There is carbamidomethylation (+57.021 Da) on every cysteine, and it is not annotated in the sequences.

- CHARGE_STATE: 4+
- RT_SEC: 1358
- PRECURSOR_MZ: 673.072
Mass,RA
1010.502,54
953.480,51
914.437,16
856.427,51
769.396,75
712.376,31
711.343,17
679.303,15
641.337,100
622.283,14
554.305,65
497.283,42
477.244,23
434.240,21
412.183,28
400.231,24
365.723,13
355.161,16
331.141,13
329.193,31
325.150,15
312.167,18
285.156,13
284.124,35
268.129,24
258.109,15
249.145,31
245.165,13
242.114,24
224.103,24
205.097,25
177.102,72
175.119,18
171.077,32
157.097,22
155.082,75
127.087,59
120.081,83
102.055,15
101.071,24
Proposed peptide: GFSGLQGPP[Oxidation]GPP[Oxidation]GSPGEQGPSGASGPAGPR [0.30]
Measured neutral mass: 2688.259 Da
Assigned peaks: imm. Q (101.071), imm. E (102.055), imm. F (120.081), internal GP-CO (127.087), internal GP (155.082), internal P[Oxidation]G (171.077), y1+ (175.119), a2+ (177.102), b2+ (205.097), internal GSP-H2O (224.103), internal GSP (242.114), y5++ (249.145), internal EQ (258.109), internal GPP[Oxidation] (268.129), internal PGE (284.124), y3-NH3+ (312.167), internal GPP[Oxidation]G (325.150), y3+ (329.193), b4-H2O+ (331.141), internal PP[Oxidation]GS (355.161), y4+ (400.231), internal PGEQ (412.183), y11++ (477.244), y5+ (497.283), y6+ (554.305), y7+ (641.337), y16++ (711.343), y8+ (712.376), y9+ (769.396), y10+ (856.427), b10+ (914.437), y11+ (953.480), y12+ (1010.502)

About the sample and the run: The biological material was derived from Homo sapiens. The sample: material: anterior tibialis tendon; extract: fascicle (laser capture). Enzymatic digestion was performed using trypsin. Data acquired on Q Exactive.